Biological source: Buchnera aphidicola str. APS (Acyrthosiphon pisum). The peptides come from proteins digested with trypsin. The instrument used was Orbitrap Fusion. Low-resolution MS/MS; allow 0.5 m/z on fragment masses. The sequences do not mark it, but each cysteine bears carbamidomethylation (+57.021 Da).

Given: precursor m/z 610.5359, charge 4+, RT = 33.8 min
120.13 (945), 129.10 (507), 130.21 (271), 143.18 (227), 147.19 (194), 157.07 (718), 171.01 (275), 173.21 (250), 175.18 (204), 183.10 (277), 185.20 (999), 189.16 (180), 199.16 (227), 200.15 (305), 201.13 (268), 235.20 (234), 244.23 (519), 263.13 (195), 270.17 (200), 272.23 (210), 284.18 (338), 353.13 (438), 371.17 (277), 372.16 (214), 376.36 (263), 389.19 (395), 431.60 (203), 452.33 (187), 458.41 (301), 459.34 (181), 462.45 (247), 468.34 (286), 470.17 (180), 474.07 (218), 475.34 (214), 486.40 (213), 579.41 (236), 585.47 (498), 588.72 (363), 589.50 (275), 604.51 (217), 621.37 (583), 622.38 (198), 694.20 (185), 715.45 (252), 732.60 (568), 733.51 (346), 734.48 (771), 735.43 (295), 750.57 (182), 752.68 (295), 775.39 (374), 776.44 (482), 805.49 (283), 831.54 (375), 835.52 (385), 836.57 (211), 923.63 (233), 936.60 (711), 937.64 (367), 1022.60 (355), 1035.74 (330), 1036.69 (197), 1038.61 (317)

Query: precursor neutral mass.
The value is 2438.114 Da, the product of (m/z − 1.00728) and 4.

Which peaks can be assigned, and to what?
- y1, 147.19
- y4, 475.34
- y5, 604.51
- y7, 776.44
- y8, 923.63
- y8++, 462.45
- y9, 1038.61
- y10++, 585.47
- y19+++, 752.68
- b2, 185.20
- b10++, 579.41
- y1-H2O, 129.10
- a2, 157.07
- a3, 272.23
- F immonium, 120.13

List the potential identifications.
- SPDNIKEDEEIMDFGDESIKK (0.99)

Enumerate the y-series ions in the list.
y1, y4, y5, y7, y8, y9, y10 and y19.

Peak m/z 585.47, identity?
The peak at m/z 585.47 belongs to y10++, i.e. the last 10 residues (MDFGDESIKK), charge 2+.